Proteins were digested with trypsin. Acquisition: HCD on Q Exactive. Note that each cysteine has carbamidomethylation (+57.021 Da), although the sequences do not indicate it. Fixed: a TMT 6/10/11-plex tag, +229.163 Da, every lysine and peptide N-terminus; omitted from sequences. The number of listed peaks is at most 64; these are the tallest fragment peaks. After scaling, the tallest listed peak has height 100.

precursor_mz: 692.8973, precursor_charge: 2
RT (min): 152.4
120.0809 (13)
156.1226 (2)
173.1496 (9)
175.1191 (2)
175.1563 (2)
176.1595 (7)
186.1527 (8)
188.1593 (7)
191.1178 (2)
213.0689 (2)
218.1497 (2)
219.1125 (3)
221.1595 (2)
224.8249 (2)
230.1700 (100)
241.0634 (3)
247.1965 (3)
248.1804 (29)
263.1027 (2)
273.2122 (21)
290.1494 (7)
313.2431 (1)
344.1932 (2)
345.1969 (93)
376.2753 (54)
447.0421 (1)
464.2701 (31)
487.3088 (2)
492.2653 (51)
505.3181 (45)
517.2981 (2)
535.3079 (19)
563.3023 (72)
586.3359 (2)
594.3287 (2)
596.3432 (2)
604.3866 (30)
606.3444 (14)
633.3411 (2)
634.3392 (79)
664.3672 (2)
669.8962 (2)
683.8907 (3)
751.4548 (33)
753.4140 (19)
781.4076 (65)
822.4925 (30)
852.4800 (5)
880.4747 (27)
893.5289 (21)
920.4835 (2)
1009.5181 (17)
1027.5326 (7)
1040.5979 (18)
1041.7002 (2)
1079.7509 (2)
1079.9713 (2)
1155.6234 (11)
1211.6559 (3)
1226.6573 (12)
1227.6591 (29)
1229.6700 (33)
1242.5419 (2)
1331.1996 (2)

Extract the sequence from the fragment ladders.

For precursor m/z 692.8973 and charge 2+: neutral mass 1383.780 Da.

y series, C-terminal end first, starting from the mass of water plus a proton (19.018):
y1 376.2753: +357.2575 = K(+229.16)
y2 505.3181: +129.0428 = E
y3 604.3866: +99.0685 = V
y4 751.4548: +147.0682 = F
y5 822.4925: +71.0377 = A
y6 893.5289: +71.0364 = A
y7 1040.5979: +147.0690 = F
From the last y ion to the whole peptide (MH+): 344.19 = D with the terminal +229.16

b-ion series, N-terminus onward, starting at 1.007 (a proton):
b1 345.1969: +344.1896 = D with the terminal +229.16
b2 492.2653: +147.0684 = F
b3 563.3023: +71.0370 = A
b4 634.3392: +71.0369 = A
b5 781.4076: +147.0684 = F
b6 880.4747: +99.0671 = V
b7 1009.5181: +129.0434 = E
(MH+ - H2O) less the final b ion: 357.26 = K(+229.16)

Answer: the peptide is DFAAFVEK, with calculated mass 1383.780 Da.

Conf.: very high, 99%
Explained peaks: 120.0809: imm(F); 191.1178: internal FA-28; 219.1125: internal FA; 230.1700: tag ion; 290.1494: internal FAA; 345.1969: b1; 376.2753: y1; 464.2701: a2; 487.3088: y2-18; 492.2653: b2; 505.3181: y2; 535.3079: a3; 563.3023: b3; 604.3866: y3; 606.3444: a4; 634.3392: b4; 683.8907: parent-18^2; 751.4548: y4; 753.4140: a5; 781.4076: b5; 822.4925: y5; 852.4800: a6; 880.4747: b6; 893.5289: y6; 1009.5181: b7; 1040.5979: y7